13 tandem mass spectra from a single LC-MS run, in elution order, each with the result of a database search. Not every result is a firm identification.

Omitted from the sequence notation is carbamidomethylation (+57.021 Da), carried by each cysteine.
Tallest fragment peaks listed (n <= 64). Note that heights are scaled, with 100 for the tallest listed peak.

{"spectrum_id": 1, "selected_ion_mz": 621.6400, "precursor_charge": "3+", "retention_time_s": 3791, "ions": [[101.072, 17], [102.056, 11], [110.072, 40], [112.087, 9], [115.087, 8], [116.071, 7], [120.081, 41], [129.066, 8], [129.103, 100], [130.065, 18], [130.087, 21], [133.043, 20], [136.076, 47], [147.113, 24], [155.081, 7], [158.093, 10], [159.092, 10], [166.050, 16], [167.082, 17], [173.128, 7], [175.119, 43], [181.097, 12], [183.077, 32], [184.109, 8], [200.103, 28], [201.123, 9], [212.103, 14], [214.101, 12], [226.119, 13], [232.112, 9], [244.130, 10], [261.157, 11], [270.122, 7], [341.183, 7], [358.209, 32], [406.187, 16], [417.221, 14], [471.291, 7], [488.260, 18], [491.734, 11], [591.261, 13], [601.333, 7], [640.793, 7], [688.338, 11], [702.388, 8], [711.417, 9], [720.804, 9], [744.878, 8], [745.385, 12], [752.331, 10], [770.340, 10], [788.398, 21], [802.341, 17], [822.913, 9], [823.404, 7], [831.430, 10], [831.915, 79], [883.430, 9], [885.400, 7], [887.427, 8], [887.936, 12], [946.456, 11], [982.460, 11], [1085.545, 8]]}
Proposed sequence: AQSSLCLRDETLAGGQR with an M+1 precursor
Confidence in the match: highly likely
Other candidates: none
Modified residues: only the fixed ones; Formula: C74H128N26O28S; Order taken from the database: A1-Q2, C6-R8, G14-Q16
Identified fragments: y15^2 = 831.915, y1 = 175.119, b2-NH3 = 183.077, b2 = 200.103, y14^2 = 788.398, imm C(cam) = 133.043, y5 = 488.260, imm Q = 101.072, y4 = 417.221, y13^2 M+1 = 745.385, y16-NH3^2 M+1 = 887.936, imm E = 102.056, y12^2 = 688.338, y9 = 946.456, y1-NH3 = 158.093, y8 = 831.430, imm R-NH3 = 112.087, y15-H2O^2 = 822.913, y13^2 = 744.878, y16-NH3^2 = 887.427, y7 = 702.388, y10-NH3 = 1085.545, y15-NH3^2 = 823.404, y6 = 601.333

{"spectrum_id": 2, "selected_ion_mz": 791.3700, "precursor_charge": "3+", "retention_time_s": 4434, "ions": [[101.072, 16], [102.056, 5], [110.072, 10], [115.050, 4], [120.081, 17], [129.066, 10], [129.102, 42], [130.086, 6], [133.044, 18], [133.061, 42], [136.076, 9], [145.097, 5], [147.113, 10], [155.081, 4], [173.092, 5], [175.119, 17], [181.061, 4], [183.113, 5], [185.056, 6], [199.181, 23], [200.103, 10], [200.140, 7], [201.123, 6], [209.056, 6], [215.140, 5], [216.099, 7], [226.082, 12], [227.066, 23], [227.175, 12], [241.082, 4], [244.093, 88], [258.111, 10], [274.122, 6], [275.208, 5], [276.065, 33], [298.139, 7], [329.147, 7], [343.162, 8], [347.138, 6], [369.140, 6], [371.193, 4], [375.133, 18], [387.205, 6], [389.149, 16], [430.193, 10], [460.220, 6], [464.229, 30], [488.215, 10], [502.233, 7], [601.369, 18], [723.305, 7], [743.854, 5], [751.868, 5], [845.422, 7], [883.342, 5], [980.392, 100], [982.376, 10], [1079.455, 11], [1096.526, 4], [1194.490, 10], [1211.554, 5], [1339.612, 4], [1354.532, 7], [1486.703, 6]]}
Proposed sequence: DQVTAQ(deam)EIFQDNHEDGPTAKK
Confidence in the match: highly likely
Other candidates: DQVTAQEIFQDNHEDGPTAKK with an M+1 precursor (less likely)
Deamidation and a 13C precursor both add about 1 Da.
Modified residues: deamidation on Q6; Formula: C100H154N28O39; Order taken from the database: D1-Q2, T4-I8, N12-H13, E14-D15, G16-A19
Identified fragments (first sequence): b2 = 244.093, y1-H2O = 129.102, b2-NH3 = 227.066, y6 = 601.369, imm F = 120.081, imm Q = 101.072, b2-H2O = 226.082, imm H = 110.072, y1 = 147.113, b3 = 343.162, a2 = 216.099, y8 = 845.422, y13 = 1486.703, y1-NH3 = 130.086, y2 = 275.208, y11 = 1211.554, imm E = 102.056, y13^2 = 743.854, y10 = 1096.526, y12 = 1339.612

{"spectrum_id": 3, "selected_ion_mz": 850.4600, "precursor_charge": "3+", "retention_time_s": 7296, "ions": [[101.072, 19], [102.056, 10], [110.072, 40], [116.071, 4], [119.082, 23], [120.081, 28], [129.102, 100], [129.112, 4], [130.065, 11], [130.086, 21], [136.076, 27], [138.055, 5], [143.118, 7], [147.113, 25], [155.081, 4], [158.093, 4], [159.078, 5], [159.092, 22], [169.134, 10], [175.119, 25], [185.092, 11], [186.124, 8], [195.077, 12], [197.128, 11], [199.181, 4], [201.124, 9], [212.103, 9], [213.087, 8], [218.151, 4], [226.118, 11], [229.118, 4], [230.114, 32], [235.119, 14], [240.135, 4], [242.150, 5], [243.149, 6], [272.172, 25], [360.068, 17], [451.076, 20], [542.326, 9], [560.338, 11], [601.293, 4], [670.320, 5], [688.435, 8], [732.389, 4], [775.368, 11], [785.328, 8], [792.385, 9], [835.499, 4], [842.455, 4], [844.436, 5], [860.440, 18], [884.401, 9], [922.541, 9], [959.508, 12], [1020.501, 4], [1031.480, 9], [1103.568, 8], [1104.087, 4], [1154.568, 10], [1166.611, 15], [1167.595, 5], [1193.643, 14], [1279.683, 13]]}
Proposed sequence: TQNKEKLQ(deam)WLLDESFKGDKIK
Confidence in the match: more likely than not
Other candidates: TQNKEKLQWLLDESFKGDKIK with an M+1 precursor (less likely)
Deamidation and a 13C precursor both add about 1 Da.
Identified fragments (first sequence): y1-H2O = 129.102, b2 = 230.114, imm F = 120.081, y1 = 147.113, imm W = 159.092, y1-NH3 = 130.086, imm Q = 101.072, y10 = 1166.611, y11 = 1279.683, y5 = 560.338, imm E = 102.056, y8 = 922.541, b2-H2O = 212.103, y5-H2O = 542.326, b2-NH3 = 213.087, y6 = 688.435, b5 = 601.293, y7 = 835.499

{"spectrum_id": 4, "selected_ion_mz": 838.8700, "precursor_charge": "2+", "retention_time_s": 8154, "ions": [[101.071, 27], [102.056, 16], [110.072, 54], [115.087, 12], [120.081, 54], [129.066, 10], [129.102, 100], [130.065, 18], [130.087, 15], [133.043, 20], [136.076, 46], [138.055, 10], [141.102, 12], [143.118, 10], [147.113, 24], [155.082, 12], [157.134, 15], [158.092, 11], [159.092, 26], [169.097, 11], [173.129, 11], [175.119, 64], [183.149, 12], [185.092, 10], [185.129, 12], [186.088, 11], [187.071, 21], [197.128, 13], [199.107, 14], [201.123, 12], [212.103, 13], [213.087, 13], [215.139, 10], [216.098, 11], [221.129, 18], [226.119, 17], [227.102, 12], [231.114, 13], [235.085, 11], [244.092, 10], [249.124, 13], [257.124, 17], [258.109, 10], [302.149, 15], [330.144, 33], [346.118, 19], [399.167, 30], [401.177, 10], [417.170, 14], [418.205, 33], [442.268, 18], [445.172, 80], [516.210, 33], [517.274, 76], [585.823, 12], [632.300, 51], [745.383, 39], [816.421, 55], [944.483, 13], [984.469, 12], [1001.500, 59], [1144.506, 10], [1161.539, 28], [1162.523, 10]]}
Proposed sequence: (pyro)-QFADACGQALDVNER
Confidence in the match: almost certain
Other candidates: none
Modified residues: cyclisation to pyroglutamate on the N-terminus; Formula: C69H105N21O26S; Order taken from the database: Q1-A3, N13-E14
Identified fragments: b4 = 445.172, y4 = 517.274, y1 = 175.119, y9 = 1001.500, y7 = 816.421, imm F = 120.081, y5 = 632.300, y6 = 745.383, b5 = 516.210, b3 = 330.144, y3 = 418.205, y10 = 1161.539, imm Q = 101.071, internal-AD = 187.071, imm C(cam) = 133.043, internal-CGQ = 346.118, internal-GQA = 257.124, imm E = 102.056, a3 = 302.149, internal-AL-CO = 157.134, a2 = 231.114, y8 = 944.483, y9-NH3 = 984.469, internal-AL = 185.129, internal-GQ = 186.088, y1-NH3 = 158.092, internal-NE-CO = 216.098, internal-ADA = 258.109, y10-NH3 = 1144.506, internal-NE = 244.092, y3-NH3 = 401.177

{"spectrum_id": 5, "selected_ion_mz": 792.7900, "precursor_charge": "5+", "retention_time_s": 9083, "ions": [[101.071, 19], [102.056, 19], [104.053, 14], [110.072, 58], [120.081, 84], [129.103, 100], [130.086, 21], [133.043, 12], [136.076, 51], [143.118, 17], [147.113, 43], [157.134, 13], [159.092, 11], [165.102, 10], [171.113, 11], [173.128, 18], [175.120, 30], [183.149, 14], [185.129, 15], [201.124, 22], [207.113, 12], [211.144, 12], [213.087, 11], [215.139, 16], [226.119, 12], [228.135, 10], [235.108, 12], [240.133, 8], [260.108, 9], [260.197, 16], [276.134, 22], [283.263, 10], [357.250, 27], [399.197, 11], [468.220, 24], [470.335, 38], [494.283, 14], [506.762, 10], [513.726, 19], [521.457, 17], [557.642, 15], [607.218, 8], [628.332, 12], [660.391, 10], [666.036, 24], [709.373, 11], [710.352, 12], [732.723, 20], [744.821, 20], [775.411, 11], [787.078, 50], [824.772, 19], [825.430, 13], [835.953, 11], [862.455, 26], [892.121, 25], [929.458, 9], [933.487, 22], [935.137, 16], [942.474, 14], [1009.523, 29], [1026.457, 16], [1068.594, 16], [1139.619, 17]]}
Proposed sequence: RSHLSESCSIESDIYAEIPDETLRRPGGPQYGIAR
Confidence in the match: highly likely
Other candidates: none
Modified residues: only the fixed ones; Formula: C168H267N51O58S; Order taken from the database: R1-L4, S5-E6, C8-I10, S12-D13, A16-E17, P19-D20, E21-A34
Identified fragments: imm H = 110.072, imm Y = 136.076, y21^3 = 787.078, y1 = 175.120, y24^3 = 892.121, y18^3 = 666.036, y17-NH3^2 = 933.487, b13^2 = 744.821, y20^3 = 732.723, b9-H2O^2 = 513.726, imm E = 102.056, y22^3 = 824.772, imm Q = 101.071, y25^3 = 935.137, b9-H2O = 1026.457, y15^3 = 557.642, b4 = 494.283, imm C(cam) = 133.043, b6 = 710.352, y17^3 = 628.332, y15^2 = 835.953, b7^2 = 399.197

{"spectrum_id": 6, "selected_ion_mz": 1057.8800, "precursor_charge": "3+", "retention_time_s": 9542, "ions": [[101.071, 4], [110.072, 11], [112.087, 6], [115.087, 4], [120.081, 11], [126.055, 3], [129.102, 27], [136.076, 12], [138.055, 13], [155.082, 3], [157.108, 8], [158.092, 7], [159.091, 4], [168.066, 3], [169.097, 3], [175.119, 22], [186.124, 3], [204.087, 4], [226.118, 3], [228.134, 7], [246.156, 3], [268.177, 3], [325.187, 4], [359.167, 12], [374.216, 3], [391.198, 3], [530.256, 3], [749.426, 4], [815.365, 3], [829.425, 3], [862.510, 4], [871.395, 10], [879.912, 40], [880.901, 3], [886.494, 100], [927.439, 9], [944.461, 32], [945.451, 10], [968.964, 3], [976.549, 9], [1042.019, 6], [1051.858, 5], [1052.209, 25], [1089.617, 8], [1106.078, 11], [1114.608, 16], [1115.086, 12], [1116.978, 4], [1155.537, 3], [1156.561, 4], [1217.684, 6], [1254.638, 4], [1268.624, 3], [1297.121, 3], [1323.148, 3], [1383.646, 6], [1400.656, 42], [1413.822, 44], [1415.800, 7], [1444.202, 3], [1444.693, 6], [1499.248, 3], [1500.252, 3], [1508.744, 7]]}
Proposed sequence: RKFFYSDQNVDSRDPVQLNLLYVQAR
Confidence in the match: almost certain
Other candidates: none
Modified residues: none; Formula: C142H219N41O42; Order taken from the database: R1-K2, F3-S6, Q8-D11, S12-D14, P15-V16, L21-V23
Identified fragments: y15^2 = 886.494, y12 = 1413.822, b11 = 1400.656, b14^2 = 879.912, b7 = 944.461, p-NH3^3 = 1052.209, y1 = 175.119, y19^2 = 1114.608, internal-DSR = 359.167, imm Y = 136.076, y19-NH3^2 = 1106.078, imm F = 120.081, b14-NH3^2 = 871.395, y8 = 976.549, b7-NH3 = 927.439, y1-H2O = 157.108, internal-VQ = 228.134, y1-NH3 = 158.092, y10 = 1217.684, imm R-NH3 = 112.087, y24^2 M+1 = 1444.693, b17^2 = 1042.019, b11-NH3 = 1383.646, imm Q = 101.071, y6 = 749.426, y7 = 862.510, internal-PVQ = 325.187, b10-NH3 = 1268.624, b2-NH3 = 268.177, y24^2 = 1444.202, b16-H2O^2 = 968.964, internal-YVQ = 391.198, y2 = 246.156, y3 = 374.216, b6 = 829.425, b25^2 = 1499.248

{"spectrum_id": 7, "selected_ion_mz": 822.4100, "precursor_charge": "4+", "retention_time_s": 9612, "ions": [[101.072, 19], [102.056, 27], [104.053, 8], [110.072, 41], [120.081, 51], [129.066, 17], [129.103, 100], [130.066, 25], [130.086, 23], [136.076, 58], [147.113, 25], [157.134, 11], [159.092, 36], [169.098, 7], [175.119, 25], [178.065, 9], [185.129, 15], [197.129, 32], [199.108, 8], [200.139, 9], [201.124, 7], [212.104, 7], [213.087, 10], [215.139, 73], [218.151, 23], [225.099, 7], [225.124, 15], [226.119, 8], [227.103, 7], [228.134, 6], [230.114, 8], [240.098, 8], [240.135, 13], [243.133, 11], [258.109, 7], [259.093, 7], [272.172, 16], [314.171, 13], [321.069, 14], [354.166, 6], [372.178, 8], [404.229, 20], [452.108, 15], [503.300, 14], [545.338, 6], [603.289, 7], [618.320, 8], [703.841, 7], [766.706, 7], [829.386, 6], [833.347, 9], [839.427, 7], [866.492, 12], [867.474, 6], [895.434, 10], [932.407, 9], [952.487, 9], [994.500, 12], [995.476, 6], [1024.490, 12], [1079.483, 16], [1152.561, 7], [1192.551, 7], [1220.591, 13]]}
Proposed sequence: EIETQKQMYEEQIKNLEKENYDVWAK
Confidence in the match: highly likely
Other candidates: none
Modified residues: none; Formula: C145H224N36O49S; Order taken from the database: E1-I2, T4-E17, N20-Y21
Identified fragments: y1-H2O = 129.103, a2 = 215.139, imm Y = 136.076, imm W = 159.092, a1 = 102.056, y1 = 147.113, y1-NH3 = 130.086, y2 = 218.151, y3 = 404.229, imm Q = 101.072, b2-H2O = 225.124, y4 = 503.300, b16-H2O^2 = 994.500, y8 = 1024.490, b2 = 243.133, y7 = 895.434, y2-H2O = 200.139, y5 = 618.320, imm M = 104.053, b3 = 372.178, y2-NH3 = 201.124, b7-H2O = 839.427, y9 = 1152.561, b3-H2O = 354.166

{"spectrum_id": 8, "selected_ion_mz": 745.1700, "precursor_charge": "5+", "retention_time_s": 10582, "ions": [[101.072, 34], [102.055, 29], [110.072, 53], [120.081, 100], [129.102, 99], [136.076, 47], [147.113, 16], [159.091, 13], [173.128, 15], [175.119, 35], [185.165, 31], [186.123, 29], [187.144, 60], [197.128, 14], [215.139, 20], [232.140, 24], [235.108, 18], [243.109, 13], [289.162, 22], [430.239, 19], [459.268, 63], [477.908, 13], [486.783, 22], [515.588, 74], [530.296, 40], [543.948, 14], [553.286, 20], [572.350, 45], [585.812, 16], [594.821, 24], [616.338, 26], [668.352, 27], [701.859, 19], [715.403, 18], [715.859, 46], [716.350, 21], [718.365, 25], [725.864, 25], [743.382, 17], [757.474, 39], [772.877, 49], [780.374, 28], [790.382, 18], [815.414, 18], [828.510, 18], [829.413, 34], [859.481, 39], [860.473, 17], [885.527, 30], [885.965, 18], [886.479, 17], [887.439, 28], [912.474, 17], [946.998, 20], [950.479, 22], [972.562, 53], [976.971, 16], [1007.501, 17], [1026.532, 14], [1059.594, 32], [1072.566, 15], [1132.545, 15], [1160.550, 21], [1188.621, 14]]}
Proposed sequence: MRLEKEIETYHNLLEGGQEDFESSGAGKIGLGGR with an M+1 precursor
Confidence in the match: more likely than not
Other candidates: MRLEKEIETYHNLLEGGQ(deam)EDFESSGAGKIGLGGR (less likely)
Deamidation and a 13C precursor both add about 1 Da.
Identified fragments (first sequence): imm F = 120.081, b12^3 = 515.588, y5 = 459.268, y11 = 972.562, imm H = 110.072, b12^2 = 772.877, imm Y = 136.076, b11^2 = 715.859, y6 = 572.350, y12^2 = 530.296, y8 = 757.474, y1 = 175.119, b13^2 = 829.413, imm Q = 101.072, y12 = 1059.594, y10 = 885.527, imm E = 102.055, internal-GK = 186.123, y14^2 = 668.352, y15^2 = 725.864, y13^2 = 594.821, y2 = 232.140, y3 = 289.162, y11^2 = 486.783, b15^2 = 950.479, b13^3 = 553.286, y9 = 828.510, b14^2 = 885.965, y16^2 = 790.382, b17^2 = 1007.501, y13-H2O^2 = 585.812, y13 = 1188.621, internal-GGQ = 243.109

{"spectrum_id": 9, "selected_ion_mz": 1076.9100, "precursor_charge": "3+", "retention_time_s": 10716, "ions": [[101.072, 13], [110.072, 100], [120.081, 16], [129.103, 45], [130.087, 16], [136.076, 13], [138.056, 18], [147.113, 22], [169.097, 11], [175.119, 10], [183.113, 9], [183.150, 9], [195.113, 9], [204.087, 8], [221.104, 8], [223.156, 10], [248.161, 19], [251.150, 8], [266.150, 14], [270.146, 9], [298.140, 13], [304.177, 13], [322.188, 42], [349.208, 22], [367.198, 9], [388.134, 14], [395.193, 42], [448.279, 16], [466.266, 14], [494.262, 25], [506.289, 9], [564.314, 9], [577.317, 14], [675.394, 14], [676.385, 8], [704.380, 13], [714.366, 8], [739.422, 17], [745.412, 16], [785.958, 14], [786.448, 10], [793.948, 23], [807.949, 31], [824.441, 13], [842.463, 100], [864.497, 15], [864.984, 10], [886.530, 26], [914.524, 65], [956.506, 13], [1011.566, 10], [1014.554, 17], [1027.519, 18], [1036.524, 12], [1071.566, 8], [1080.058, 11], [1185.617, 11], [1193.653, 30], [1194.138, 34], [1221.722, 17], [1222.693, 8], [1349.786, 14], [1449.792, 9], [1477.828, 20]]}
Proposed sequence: ALHPREPLPPIQQHIWNMLNPPAEVTTK with an M+1 precursor
Confidence in the match: highly likely
Other candidates: none
Modified residues: none; Formula: C147H231N41O39S; Order taken from the database: A1-H3, P4-E6, P7-L8, P10-I11, W16-N17, P22-A23
Identified fragments: y8 = 842.463, imm H = 110.072, b8 = 914.524, y1-H2O = 129.103, b3 = 322.188, internal-PPAE = 395.193, b14^2 = 807.949, b20^2 = 1193.653, a8 = 886.530, internal-PPAEV = 494.262, y3 = 349.208, y1 = 147.113, b13 = 1477.828, y2 = 248.161, b17^2 = 1014.554, b11 = 1221.722, b13^2 = 739.422, y7 = 745.412, y1-NH3 = 130.087, y4 = 448.279, b15^2 = 864.497, internal-PPA = 266.150, y5 = 577.317, b12^2 = 675.394, b12 = 1349.786, y9 = 956.506, internal-PAE = 298.140, b3-H2O = 304.177, b6 = 704.380, imm Q = 101.072, y8-H2O = 824.441, internal-PA = 169.097, b18^2 = 1080.058, internal-LH-CO = 223.156, b9 = 1011.566, internal-PP = 195.113, internal-PPIQQ = 564.314, b9^2 = 506.289, internal-LH = 251.150, b18-NH3^2 = 1071.566

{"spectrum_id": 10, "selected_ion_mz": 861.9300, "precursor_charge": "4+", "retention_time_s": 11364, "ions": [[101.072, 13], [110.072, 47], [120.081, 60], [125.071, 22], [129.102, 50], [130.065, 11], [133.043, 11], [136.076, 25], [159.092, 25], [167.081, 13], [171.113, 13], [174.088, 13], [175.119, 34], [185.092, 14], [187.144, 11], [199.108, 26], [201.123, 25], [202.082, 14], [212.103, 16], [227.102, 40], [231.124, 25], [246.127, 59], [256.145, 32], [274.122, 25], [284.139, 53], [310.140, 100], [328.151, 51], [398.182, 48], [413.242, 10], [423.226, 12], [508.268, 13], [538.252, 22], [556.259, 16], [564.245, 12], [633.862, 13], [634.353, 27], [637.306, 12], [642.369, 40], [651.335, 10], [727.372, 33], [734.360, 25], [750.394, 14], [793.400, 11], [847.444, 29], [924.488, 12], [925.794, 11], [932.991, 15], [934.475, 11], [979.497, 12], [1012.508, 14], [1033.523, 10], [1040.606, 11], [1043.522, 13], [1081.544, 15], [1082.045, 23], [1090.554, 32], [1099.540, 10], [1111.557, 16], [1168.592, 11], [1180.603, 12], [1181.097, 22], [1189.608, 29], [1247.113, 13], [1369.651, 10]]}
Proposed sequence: DLPETIPWN(deam)PTPSMGGPGTPDSRPPFLSRPAR
Confidence in the match: highly likely
Other candidates: none
Modified residues: deamidation on N9; Formula: C153H234N42O47S; Order taken from the database: D1-T5, I6-W8, P10-T11, P12-M14, G15-D21, S22-R23, P24-A31
Identified fragments: internal-PET-H2O = 310.140, imm F = 120.081, internal-PET = 328.151, y11^2 = 642.369, y1 = 175.119, y21^3 = 727.372, y21^2 = 1090.554, y23^2 = 1189.608, a2 = 201.123, imm W = 159.092, y21-NH3^2 = 1082.045, y23-NH3^2 = 1181.097, b5-H2O = 538.252, internal-GGP = 212.103, b5 = 556.259, y18^2 = 932.991, y21-H2O^2 = 1081.544, y11-NH3^2 = 633.862, y24^2 = 1247.113, y23-H2O^2 = 1180.603, y18-NH3^2 = 924.488, b8-H2O = 934.475, y23^3 = 793.400, y9 = 1040.606, b6-H2O = 651.335, y20-NH3^2 = 1033.523

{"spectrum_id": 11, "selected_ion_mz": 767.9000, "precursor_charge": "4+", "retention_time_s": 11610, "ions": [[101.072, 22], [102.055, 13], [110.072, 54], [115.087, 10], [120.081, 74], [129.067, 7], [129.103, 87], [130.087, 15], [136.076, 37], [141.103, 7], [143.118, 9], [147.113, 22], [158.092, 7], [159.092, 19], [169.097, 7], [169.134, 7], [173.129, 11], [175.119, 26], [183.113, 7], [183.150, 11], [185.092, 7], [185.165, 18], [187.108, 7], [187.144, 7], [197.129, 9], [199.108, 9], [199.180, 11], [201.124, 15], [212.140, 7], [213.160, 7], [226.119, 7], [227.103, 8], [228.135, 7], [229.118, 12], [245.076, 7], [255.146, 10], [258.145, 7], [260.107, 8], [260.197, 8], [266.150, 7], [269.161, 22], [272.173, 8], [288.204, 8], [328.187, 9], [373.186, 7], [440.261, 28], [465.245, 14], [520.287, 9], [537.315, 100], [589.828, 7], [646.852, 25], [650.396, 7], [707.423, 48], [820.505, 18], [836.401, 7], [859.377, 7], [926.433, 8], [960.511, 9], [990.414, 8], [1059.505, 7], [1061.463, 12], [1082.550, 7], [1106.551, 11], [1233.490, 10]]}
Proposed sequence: VCQGEREMAGDNKLLGQFTLIGIPPAPR with an M+1 precursor
Confidence in the match: more likely than not
Other candidates: VCQGEREMAGDN(deam)KLLGQFTLIGIPPAPR (less likely); VCQGEREMAGDNKLLGQ(deam)FTLIGIPPAPR (less likely)
Identified fragments (first sequence): y5 = 537.315, imm F = 120.081, y7 = 707.423, y4 = 440.261, y1 = 175.119, imm Q = 101.072, y5^2 = 269.161, y8 = 820.505, imm E = 102.055, b9 = 1061.463, y2-NH3 = 255.146, b11 = 1233.490, y5-NH3 = 520.287, y2 = 272.173, b8 = 990.414, b2 = 260.107, y1-NH3 = 158.092, internal-PPA = 266.150, y6 = 650.396, b7 = 859.377

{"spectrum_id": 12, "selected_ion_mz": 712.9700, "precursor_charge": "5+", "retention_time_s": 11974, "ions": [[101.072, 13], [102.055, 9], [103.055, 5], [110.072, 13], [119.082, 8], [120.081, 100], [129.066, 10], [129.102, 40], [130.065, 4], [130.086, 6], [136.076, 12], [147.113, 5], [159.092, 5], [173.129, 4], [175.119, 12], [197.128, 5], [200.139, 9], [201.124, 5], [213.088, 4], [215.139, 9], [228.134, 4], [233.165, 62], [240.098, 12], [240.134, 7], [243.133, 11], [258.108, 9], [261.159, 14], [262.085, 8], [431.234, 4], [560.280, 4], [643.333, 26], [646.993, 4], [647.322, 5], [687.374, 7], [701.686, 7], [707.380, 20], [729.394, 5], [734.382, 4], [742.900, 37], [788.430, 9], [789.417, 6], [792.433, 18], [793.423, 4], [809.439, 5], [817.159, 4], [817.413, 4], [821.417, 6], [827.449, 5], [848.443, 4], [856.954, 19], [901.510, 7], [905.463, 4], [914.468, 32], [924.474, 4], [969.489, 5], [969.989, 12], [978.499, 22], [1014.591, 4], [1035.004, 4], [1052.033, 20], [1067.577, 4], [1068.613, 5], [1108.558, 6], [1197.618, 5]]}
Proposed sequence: FIEQEKAKLEQLFQDEVAKAQQLREEQQR with an M+1 precursor
Confidence in the match: more likely than not
Other candidates: FIEQ(deam)EKAKLEQLFQDEVAKAQQLREEQQR (less likely); FIEQEKAKLEQ(deam)LFQDEVAKAQQLREEQQR (less likely)
Identified fragments (first sequence): imm F = 120.081, a2 = 233.165, y12^2 = 742.900, y15^2 = 914.468, y10^2 = 643.333, y16^2 = 978.499, y11^2 = 707.380, y17^2 = 1052.033, y14^2 = 856.954, y13^2 = 792.433, b2 = 261.159, imm Q = 101.072, y16-NH3^2 = 969.989, y1 = 175.119, internal-EQ-H2O = 240.098, internal-IE = 243.133, internal-EQ = 258.108, imm E = 102.055, internal-IE-CO = 215.139, internal-KA = 200.139, y17^3 = 701.686, y16-H2O^2 = 969.489, b12^2 = 729.394, y14-NH3^2 = 848.443, y4 = 560.280, b15^2 = 924.474, y12-NH3^2 = 734.382, y3 = 431.234

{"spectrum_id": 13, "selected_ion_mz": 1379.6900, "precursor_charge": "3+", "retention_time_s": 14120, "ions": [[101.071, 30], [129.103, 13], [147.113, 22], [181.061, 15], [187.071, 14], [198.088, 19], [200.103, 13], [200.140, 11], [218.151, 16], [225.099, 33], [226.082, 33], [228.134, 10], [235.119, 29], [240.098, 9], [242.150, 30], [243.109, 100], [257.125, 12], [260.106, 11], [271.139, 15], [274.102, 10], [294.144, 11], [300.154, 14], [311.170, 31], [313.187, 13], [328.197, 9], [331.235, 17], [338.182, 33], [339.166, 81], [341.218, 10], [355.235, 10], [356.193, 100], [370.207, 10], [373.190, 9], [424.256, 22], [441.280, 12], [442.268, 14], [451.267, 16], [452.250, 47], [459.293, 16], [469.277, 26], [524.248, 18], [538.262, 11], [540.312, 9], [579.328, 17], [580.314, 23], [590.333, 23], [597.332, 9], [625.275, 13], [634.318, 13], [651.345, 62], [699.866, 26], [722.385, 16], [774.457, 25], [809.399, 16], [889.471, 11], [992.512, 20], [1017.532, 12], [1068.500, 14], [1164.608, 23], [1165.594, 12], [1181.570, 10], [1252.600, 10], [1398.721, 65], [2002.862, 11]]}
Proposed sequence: QNLLQAAGNVGQASGELLQQIGESDTDPHFQDALMQLAK with an M+1 precursor
Confidence in the match: more likely than not
Other candidates: none
Identified fragments: b3 = 356.193, b2 = 243.109, b3-NH3 = 339.166, y12 = 1398.721, y11^2 = 651.345, b4-NH3 = 452.250, b3-H2O = 338.182, b2-H2O = 225.099, b2-NH3 = 226.082, a1 = 101.071, internal-LQ = 242.150, internal-PH = 235.119, b4 = 469.277, y12^2 = 699.866, y7 = 774.457, b5-NH3 = 580.314, y10 = 1164.608, y5 = 590.333, y1 = 147.113, b10-NH3 = 992.512, b5-H2O = 579.328, y3 = 331.235, y4 = 459.293, b4-H2O = 451.267, b7-NH3 = 722.385, y2 = 218.151, internal-QAA = 271.139, internal-GEL = 300.154, internal-GE = 187.071, y4-NH3 = 442.268, y1-H2O = 129.103, internal-PHFQD = 625.275, internal-QA = 200.103, internal-LQA = 313.187, y9 = 1017.532, y4-H2O = 441.280, internal-QQ = 257.125, internal-MQ = 260.106, y2-H2O = 200.140, internal-NLL = 341.218, internal-LQQ = 370.207, internal-SGE = 274.102, internal-LLQ = 355.235, internal-NL = 228.134, internal-LMQ = 373.190, b5 = 597.332, a3 = 328.197

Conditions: This sample is of Homo sapiens origin. PBMCs cultured untreated; cytoplasmic protein fraction isolated, digested and analysed by LC-MS/MS on a Q Exactive high-resolution mass spectrometer. The sample: material: peripheral blood mononuclear cells; treatment: untreated control; extract: cytoplasmic proteins; method: LC-MS/MS, Q Exactive. Protease used: trypsin. The spectra were recorded with HCD fragmentation.